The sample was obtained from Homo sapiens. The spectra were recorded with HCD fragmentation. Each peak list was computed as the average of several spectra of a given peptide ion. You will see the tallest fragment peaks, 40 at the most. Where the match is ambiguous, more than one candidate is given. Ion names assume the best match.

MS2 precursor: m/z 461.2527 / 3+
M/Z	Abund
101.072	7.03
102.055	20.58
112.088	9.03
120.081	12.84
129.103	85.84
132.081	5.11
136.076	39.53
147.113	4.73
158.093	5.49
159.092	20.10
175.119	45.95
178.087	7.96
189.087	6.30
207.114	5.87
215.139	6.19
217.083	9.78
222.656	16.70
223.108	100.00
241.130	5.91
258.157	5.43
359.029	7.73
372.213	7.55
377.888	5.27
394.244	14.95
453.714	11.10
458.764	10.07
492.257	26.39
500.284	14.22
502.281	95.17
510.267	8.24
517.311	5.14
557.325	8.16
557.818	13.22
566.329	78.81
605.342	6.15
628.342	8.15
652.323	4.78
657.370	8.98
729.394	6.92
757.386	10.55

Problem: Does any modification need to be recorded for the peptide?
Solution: None to report.

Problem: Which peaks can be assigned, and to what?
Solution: 223.108 a2, 502.281 y8^2, 566.329 y9^2, 175.119 y1, 136.076 Y immonium, 102.055 E immonium, 222.656 y3^2, 394.244 y6^2, 500.284 internal TELR, 557.818 y9-17^2, 458.764 y7^2, 217.083 internal SE, 112.088 R-17 immonium, 657.370 y5-17, 557.325 y9-18^2, 189.087 internal SE-28, 215.139 internal IT, 158.093 y1-17, 377.888 y9^3

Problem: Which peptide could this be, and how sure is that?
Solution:
#1 SYKSEITELRR | 99%